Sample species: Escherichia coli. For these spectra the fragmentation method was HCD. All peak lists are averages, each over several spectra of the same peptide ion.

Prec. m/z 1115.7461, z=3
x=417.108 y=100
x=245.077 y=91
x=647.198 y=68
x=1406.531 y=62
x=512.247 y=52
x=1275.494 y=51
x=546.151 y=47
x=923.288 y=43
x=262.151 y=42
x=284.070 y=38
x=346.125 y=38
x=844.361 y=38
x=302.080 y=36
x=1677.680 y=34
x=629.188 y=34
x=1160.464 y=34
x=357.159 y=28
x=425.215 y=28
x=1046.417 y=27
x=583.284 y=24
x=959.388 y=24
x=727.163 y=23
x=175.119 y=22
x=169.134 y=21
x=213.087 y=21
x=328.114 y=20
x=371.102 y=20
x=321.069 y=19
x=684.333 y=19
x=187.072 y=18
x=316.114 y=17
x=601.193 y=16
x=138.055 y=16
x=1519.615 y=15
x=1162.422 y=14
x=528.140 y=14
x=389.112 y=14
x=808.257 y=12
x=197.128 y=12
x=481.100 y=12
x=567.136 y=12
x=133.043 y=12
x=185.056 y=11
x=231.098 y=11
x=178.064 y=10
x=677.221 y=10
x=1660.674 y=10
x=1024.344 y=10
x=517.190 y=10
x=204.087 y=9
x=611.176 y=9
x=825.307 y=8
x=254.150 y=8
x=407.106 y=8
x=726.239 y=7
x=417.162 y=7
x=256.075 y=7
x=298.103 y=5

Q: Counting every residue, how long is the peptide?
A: Residue count: 29.

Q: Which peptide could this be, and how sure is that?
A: C(+39.99)SADETPVC(+57.02)C(+57.02)C(+57.02)MDVGTIMDNSDC(+57.02)TASYSR - 0.99

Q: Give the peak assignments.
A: immonium C(cam) at 133.043 | internal PV-28 at 169.134 | y1 at 175.119 | internal AD at 187.072 | internal PV at 197.128 | internal ET-18 at 213.087 | internal ET at 231.098 | internal DE at 245.077 | y2 at 262.151 | b3-18 at 284.070 | internal ADE-18 at 298.103 | b3 at 302.080 | internal ADE at 316.114 | internal C(+57.02)C(+57.02) at 321.069 | internal DET-18 at 328.114 | internal DET at 346.125 | internal PVC(+57.02) at 357.159 | a4 at 389.112 | internal C(+57.02)MD at 407.106 | b4 at 417.108 | internal ADET at 417.162 | y3 at 425.215 | internal C(+57.02)C(+57.02)C(+57.02) at 481.100 | y4 at 512.247 | internal PVC(+57.02)C(+57.02) at 517.190 | b5-18 at 528.140 | b5 at 546.151 | internal C(+57.02)C(+57.02)MD at 567.136 | y5 at 583.284 | b6-18 at 629.188 | b6 at 647.198 | internal PVC(+57.02)C(+57.02)C(+57.02) at 677.221 | y6 at 684.333 | b7-18 at 726.239 | internal PVC(+57.02)C(+57.02)C(+57.02)M at 808.257 | b8-18 at 825.307 | y7 at 844.361 | y8 at 959.388 | y9 at 1046.417 | y10 at 1160.464 | y11 at 1275.494 | y12 at 1406.531 | y13 at 1519.615 | y15 at 1677.680